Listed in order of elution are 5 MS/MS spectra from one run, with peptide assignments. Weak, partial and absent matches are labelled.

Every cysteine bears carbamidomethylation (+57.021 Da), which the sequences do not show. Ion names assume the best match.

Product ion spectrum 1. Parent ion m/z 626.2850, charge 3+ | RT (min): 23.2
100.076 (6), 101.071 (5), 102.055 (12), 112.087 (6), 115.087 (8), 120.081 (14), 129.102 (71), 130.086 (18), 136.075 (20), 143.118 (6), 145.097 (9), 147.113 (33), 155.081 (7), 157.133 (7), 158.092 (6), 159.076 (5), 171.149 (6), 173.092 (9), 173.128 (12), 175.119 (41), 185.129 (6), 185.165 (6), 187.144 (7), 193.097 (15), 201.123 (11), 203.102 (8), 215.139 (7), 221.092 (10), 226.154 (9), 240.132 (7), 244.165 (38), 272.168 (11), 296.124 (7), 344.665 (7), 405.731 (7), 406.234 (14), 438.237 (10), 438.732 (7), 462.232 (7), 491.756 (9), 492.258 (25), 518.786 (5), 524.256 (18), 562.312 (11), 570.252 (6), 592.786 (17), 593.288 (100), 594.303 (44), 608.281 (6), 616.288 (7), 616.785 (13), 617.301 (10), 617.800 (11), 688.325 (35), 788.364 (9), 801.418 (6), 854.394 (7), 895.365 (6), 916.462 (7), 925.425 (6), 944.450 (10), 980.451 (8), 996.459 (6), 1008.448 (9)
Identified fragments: {"175.12": "y1 +R", "462.23": "y4 +ATN[Deamidated]", "688.33": "y6 +PE", "344.67": "y6(2+)", "801.42": "y7 +I", "594.30": "y10(2+) +EQ[Deamidated]K", "788.36": "y14(2+)", "173.09": "b2 +AT", "158.09": "y1-NH3", "155.08": "b2-H2O", "145.10": "a2", "102.06": "immonium E", "112.09": "immonium R-NH3"}
Best hit: ATEDEGSEQ[Deamidated]KIPEATN[Deamidated]R (80%)

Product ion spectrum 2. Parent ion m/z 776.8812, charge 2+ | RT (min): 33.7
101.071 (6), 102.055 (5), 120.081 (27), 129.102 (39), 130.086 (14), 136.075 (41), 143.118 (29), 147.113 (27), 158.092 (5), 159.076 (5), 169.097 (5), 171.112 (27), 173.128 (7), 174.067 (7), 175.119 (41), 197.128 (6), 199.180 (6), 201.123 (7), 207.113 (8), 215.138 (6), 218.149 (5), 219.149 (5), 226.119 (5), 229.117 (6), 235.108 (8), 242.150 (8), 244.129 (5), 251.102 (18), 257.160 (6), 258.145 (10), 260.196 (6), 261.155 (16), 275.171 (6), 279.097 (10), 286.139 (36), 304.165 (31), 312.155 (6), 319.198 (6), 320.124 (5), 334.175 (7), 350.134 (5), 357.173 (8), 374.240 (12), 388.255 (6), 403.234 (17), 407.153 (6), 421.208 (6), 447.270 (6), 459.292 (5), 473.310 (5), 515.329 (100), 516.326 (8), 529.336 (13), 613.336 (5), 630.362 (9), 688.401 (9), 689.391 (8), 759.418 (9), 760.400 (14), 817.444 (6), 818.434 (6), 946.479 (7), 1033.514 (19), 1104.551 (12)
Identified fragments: {"147.11": "y1 +K", "275.17": "y2 +Q", "388.26": "y3 +L", "459.29": "y4 +A", "688.40": "y7 +GTA", "817.44": "y8 +Q[Deamidated]", "946.48": "y9 +Q[Deamidated]", "1033.51": "y10 +S", "1104.55": "y11 +A", "171.11": "b2 +GL", "286.14": "b3 +D", "129.10": "y1-H2O", "130.09": "y1-NH3", "257.16": "y2-H2O", "143.12": "a2", "258.15": "a3", "226.12": "int(TAA-H2O)", "244.13": "int(TAA)", "350.13": "int(DYA)", "101.07": "immonium Q", "136.08": "immonium Y"}
Best hit: GLDYASQ[Deamidated]Q[Deamidated]GTAALQK (99%)
From protein: Bactericidal permeability-increasing protein (BPI, P17213) | Species: Homo sapiens

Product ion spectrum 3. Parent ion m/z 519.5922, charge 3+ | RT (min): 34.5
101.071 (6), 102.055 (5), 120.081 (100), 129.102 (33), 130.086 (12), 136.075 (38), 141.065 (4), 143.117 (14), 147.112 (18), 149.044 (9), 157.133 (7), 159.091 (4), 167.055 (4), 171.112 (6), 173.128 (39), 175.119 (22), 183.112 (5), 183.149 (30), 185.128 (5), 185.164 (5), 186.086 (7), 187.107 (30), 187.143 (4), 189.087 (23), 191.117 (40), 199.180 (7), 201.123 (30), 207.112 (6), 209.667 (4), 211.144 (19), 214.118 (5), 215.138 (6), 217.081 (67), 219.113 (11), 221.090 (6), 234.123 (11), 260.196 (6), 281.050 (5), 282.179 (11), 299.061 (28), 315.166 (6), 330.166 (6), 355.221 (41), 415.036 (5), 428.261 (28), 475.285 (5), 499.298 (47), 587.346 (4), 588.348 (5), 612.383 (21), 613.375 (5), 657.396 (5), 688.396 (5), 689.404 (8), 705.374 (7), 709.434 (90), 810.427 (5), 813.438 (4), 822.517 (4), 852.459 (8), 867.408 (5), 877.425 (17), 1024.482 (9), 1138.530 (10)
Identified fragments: {"147.11": "y1 +K", "475.29": "y4 +EAK", "705.37": "y6 +TE", "877.43": "y8 +GD", "1024.48": "y9 +F", "1138.53": "y10 +N", "219.11": "b2 +AF", "129.10": "y1-H2O", "130.09": "y1-NH3", "191.12": "a2", "315.17": "int(TVN)", "102.06": "immonium E", "120.08": "immonium F"}
Best hit: AFTVNFGDTEEAKK (90%)
From protein: Alpha-1-antitrypsin (SERPINA1, P01009) | Species: Homo sapiens

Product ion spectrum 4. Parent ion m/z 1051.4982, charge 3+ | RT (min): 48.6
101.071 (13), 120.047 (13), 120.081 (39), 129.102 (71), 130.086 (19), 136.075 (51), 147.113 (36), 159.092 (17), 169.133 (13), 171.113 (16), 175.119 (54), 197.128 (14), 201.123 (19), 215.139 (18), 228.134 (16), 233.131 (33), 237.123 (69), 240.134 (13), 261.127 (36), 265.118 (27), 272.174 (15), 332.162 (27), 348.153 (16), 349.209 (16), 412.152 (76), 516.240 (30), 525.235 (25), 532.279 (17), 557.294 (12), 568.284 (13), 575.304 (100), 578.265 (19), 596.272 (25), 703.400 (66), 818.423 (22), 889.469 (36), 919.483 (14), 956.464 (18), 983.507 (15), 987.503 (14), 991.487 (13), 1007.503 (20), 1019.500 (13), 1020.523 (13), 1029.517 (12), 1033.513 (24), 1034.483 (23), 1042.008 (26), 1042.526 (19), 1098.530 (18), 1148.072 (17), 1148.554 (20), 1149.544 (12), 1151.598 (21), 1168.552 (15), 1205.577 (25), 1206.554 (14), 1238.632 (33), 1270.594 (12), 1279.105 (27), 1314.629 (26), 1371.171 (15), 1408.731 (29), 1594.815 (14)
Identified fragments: {"147.11": "y1 +K", "349.21": "y3 +TT", "575.30": "y5 +PE", "703.40": "y6 +K", "818.42": "y7 +D", "889.47": "y8 +A", "1151.60": "y10 +VY", "1238.63": "y11 +S", "1408.73": "y13 +GL", "1594.82": "y14 +W", "983.51": "y17(2+) +EKN", "1098.53": "y19(2+) +N[Deamidated]D", "1148.07": "y20(2+) +V", "1205.58": "y21(2+) +D", "1279.11": "y22(2+) +F", "1314.63": "y23(2+) +A", "1371.17": "y24(2+) +L", "265.12": "b2 +TY", "412.15": "b3 +M[Oxidation]", "525.24": "b4 +L", "596.27": "b5 +A", "129.10": "y1-H2O", "130.09": "y1-NH3", "557.29": "y5-H2O", "1270.59": "y22-NH3(2+)", "348.15": "b3-CH4SO", "532.28": "b5-CH4SO", "578.27": "b5-H2O", "237.12": "a2", "568.28": "a5", "171.11": "int(GL)", "201.12": "int(LS)", "233.13": "int(M[Oxidation]L-CO)", "261.13": "int(M[Oxidation]L)", "332.16": "int(M[Oxidation]LA)", "120.08": "immonium F", "136.08": "immonium Y", "159.09": "immonium W"}
Best hit: TYM[Oxidation]LAFDVN[Deamidated]DEKNWGLSVYADKPETTK (50%) / TYM[Oxidation]LAFDVNDEKN[Deamidated]WGLSVYADKPETTK (45%)
From protein: Alpha-1-acid glycoprotein 1 (ORM1, P02763) | Species: Homo sapiens

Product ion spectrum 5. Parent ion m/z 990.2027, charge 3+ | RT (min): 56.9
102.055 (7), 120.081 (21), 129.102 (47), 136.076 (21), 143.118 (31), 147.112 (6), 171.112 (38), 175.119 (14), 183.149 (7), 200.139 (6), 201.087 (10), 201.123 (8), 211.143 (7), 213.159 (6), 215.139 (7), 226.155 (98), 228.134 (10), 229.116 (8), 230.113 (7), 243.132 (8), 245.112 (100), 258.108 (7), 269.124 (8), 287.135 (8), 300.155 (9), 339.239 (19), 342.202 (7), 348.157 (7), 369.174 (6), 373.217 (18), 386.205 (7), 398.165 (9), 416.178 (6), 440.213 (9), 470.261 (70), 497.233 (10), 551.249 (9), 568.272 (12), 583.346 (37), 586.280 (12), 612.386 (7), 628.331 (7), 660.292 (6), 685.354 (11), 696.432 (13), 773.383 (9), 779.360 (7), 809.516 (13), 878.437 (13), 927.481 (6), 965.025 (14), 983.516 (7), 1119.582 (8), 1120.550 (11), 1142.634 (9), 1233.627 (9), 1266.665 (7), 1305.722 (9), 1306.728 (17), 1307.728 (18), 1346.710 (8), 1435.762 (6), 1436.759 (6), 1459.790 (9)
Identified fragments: {"245.11": "y2 +PE", "470.26": "y4 +PK", "583.35": "y5 +L", "696.43": "y6 +I", "809.52": "y7 +L", "965.03": "y17(2+)", "1142.63": "y20(2+) +LEL", "1306.73": "y23(2+) +TQV", "171.11": "b2 +VA", "300.16": "b3 +E", "586.28": "b6 +GTQ", "685.35": "b7 +V", "927.48": "b9 +LE", "440.21": "b5-H2O", "568.27": "b6-H2O", "1266.67": "b12-H2O", "143.12": "a2", "183.15": "int(LP-CO)", "200.14": "int(QV-CO)", "201.09": "int(AE)", "211.14": "int(LP)", "213.16": "int(VL)", "215.14": "int(IT)", "226.16": "int(PK)", "228.13": "int(QV)", "230.11": "int(TQ)", "243.13": "int(LE)", "258.11": "int(AEG)", "269.12": "int(GTQ-H2O)", "287.14": "int(GTQ)", "339.24": "int(LPK)", "342.20": "int(VLE)", "348.16": "int(TM[Oxidation]V)", "386.21": "int(GTQV)", "416.18": "int(EGTQ)", "102.06": "immonium E", "120.08": "immonium F"}
Best hit: VAEGTQVLELPFKGDDITM[Oxidation]VLILPKPE (80%) / VAEGTQVLELP[Oxidation]FKGDDITMVLILPKPE (5%)
From protein: Antithrombin-III (SERPINC1, P01008) | Species: Homo sapiens

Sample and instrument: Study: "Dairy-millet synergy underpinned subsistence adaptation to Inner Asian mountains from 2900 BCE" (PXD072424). Biological source: Homo sapiens. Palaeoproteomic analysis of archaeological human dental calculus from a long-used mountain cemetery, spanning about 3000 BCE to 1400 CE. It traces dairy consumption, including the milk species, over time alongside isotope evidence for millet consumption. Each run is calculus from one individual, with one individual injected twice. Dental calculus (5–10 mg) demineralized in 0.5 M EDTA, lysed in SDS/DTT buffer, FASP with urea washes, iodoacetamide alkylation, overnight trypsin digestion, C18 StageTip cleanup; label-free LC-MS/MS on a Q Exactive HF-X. Cleavage enzyme: trypsin.